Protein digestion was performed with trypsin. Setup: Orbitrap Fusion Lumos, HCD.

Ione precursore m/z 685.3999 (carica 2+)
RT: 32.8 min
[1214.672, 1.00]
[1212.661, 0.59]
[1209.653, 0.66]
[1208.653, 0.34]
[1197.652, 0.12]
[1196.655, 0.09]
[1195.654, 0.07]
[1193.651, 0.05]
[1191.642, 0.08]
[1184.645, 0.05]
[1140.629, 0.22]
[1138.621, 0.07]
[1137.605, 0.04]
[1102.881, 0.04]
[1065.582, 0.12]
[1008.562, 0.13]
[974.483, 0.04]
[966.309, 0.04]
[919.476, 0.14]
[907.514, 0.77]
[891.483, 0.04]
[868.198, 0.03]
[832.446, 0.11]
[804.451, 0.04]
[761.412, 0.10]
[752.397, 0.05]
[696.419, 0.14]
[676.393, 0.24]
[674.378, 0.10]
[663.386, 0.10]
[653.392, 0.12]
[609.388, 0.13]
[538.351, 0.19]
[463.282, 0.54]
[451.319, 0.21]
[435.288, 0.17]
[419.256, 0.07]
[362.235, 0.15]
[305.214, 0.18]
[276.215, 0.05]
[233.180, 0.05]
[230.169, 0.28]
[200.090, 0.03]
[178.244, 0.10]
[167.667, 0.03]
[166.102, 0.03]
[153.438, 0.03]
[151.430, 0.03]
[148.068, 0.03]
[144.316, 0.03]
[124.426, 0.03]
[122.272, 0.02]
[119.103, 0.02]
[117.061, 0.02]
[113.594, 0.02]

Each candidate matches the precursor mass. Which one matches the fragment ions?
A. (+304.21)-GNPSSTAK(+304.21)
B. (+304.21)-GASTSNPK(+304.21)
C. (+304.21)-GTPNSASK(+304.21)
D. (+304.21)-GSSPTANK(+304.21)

Choice C, (+304.21)-GTPNSASK(+304.21). Match counts for b and y ions: 4 for A, 4 for B, 12 for C and 4 for D.

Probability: 0.99
Fragment annotation:
  907.514 y6
  463.282 b2
  676.393 precursor-H2O 2+
  451.319 y1
  538.351 y2
  305.214 intact tag
  435.288 a2
  362.235 b1
  696.419 y4
  919.476 b7
  609.388 y3
  1008.562 y7
  832.446 b6
  761.412 b5
  674.378 b4
  804.451 a6
  891.483 a7